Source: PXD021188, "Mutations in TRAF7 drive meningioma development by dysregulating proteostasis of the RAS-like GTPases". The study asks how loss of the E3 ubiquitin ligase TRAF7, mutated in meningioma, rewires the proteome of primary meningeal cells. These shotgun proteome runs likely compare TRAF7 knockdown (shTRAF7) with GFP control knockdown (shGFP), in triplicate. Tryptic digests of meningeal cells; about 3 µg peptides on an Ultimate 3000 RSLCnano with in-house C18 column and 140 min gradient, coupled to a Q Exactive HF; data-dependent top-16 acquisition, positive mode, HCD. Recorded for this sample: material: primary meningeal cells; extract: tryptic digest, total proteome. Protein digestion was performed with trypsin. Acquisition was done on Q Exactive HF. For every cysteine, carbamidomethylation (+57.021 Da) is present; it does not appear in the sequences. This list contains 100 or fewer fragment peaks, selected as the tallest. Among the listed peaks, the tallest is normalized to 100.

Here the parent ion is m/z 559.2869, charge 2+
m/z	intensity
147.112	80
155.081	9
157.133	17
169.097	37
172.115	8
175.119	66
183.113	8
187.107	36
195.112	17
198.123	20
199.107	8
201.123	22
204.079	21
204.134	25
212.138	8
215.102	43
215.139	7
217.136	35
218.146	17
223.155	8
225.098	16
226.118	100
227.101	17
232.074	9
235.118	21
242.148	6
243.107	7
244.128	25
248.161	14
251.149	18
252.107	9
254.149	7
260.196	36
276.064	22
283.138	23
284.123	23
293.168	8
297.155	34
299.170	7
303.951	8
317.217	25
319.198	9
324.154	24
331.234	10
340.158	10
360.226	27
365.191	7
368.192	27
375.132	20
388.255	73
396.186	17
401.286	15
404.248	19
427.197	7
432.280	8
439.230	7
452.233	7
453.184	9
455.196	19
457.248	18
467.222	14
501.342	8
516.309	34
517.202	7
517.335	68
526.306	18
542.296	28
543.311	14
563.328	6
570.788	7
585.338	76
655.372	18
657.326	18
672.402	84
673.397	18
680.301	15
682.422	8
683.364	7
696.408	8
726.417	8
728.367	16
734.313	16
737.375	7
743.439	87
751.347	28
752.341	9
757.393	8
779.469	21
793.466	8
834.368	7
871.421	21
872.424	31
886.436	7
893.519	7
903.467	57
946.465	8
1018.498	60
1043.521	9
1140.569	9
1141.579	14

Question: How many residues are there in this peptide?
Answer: Residues: 11.

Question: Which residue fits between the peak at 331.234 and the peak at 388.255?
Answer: The separation is 57.021, consistent with glycine (G) at residue mass 57.021.

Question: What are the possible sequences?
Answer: VDCANGIGALK
ID confidence: near certain, 99%
Next best: n/a

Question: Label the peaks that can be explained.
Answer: y1 (147.112); a2 (187.107); b2 (215.102); internal-IGA (242.148); internal-ANG (243.107); y2 (260.196); internal-GIGA (299.170); y3 (331.234); b3 (375.132); y4 (388.255); y5 (501.342); y7-NH3 (655.372); y7 (672.402); y8-NH3 (726.417); y8 (743.439); y9-NH3 (886.436); y9 (903.467); y10 (1018.498)

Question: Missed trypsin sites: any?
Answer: None.